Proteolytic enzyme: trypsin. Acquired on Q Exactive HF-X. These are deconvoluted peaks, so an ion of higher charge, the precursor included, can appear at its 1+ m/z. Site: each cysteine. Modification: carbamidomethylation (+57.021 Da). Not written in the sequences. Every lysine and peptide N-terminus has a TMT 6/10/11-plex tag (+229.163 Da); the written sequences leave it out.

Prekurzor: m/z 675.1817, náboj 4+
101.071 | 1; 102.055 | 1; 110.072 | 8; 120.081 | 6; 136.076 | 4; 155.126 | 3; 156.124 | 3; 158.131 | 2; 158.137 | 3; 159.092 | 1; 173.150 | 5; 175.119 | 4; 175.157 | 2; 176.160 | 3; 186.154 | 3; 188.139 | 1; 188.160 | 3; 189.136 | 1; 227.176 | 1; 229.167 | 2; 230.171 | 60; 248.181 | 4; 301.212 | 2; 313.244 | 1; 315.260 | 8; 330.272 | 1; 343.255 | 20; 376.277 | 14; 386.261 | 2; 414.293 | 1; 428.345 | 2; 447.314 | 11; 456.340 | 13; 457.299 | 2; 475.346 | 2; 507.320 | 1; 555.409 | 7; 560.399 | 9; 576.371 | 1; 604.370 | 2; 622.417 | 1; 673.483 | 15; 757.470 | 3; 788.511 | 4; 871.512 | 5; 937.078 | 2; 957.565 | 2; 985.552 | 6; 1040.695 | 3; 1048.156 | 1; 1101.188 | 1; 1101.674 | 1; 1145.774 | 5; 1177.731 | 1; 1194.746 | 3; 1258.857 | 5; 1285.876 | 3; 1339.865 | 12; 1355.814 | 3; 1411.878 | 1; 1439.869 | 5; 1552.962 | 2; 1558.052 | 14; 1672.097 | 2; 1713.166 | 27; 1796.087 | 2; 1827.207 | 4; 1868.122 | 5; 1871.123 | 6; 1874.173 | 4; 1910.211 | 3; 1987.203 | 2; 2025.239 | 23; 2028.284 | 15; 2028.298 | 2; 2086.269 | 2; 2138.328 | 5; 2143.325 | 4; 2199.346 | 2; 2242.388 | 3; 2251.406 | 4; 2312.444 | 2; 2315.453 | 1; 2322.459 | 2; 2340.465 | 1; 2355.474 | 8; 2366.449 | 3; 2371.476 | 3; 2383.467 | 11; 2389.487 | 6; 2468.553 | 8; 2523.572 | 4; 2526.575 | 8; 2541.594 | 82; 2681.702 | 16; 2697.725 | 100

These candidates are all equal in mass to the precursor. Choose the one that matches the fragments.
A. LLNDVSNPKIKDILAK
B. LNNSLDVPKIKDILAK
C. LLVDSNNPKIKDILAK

C fits best. Counting the matched b and y ions gives 22 for A, 19 for B and 26 for C.

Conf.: secure
Ions assigned:
y1 376.277
y2 447.314
y3 560.399
y4 673.483
y5 788.511
y6 1145.774
y7 1258.857
y9 1713.166
y10 1827.207
y12 2028.284
y13 2143.325
y14 2242.388
y15 2355.474
b1 343.255
b2 456.340
b3 555.409
b5 757.470
b6 871.512
b7 985.552
b9 1439.869
b10 1552.962
b11 1910.211
b12 2025.239
b13 2138.328
b14 2251.406
b15 2322.459
a1 315.260
a2 428.345
a7 957.565
a9 1411.878
p 2697.725
PKIKD internal 1040.695
cleaved tag 230.171